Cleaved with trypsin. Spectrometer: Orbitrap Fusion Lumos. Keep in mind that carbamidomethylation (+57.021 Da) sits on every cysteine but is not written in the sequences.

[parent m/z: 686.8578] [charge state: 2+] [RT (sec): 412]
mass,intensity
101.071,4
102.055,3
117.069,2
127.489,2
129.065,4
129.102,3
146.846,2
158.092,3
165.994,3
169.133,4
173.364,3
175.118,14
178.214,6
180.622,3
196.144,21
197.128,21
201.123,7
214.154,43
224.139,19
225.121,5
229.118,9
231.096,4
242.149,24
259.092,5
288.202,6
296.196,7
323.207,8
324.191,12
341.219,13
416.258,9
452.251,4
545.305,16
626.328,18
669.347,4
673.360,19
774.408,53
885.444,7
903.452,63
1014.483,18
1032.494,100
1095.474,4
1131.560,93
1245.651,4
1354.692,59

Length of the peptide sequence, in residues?
11 residues.

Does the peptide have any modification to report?
No, there is none to report.

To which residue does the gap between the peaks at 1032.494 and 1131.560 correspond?
Delta = 99.066; match: valine (V) (residue mass 99.068).

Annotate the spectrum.
175.118 y1
288.202 y2
416.258 y3
545.305 y4
673.360 y5
774.408 y6
903.452 y7
1032.494 y8
1131.560 y9
242.149 b2
341.219 b3
158.092 y1-NH3
885.444 y7-H2O
1014.483 y8-H2O
224.139 b2-H2O
225.121 b2-NH3
323.207 b3-H2O
324.191 b3-NH3
452.251 b4-H2O
101.071 a1
214.154 a2
201.123 internal VE-CO
229.118 internal VE
231.096 internal ET
259.092 internal EE
102.055 E immonium

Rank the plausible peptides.
QLVEETQEQIR (confidence 99%)

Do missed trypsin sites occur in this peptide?
Zero missed sites.